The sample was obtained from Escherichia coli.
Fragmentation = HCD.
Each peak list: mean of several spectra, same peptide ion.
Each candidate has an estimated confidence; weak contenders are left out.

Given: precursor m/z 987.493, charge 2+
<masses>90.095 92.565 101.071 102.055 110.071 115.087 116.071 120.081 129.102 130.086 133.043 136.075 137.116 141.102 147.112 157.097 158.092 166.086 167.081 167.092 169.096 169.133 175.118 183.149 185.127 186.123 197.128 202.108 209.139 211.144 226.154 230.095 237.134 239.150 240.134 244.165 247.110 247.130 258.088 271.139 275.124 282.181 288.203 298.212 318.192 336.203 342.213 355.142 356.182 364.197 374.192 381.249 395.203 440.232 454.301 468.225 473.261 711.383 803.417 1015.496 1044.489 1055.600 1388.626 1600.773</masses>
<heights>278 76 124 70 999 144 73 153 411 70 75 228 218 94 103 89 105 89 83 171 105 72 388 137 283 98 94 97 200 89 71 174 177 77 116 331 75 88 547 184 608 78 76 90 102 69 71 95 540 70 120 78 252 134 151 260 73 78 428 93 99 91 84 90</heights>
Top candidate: HHVVLC[Carbamidomethyl]VNPDGC[Carbamidomethyl]QLGLR
Posterior probability: 99%
Calculated mass: 1972.9724 Da
Intensity explained: 36%
Peak labels:
ion	m/z
Q immonium	101.071
H immonium	110.071
C(cam) immonium	133.043
y1-NH3	158.092
y1	175.118
a2	247.130
b2	275.124
y2	288.203
int. HVV	336.203
b3-H2O	356.182
b3	374.192
b4	473.261
y7	803.417
y9	1015.496
b12	1388.626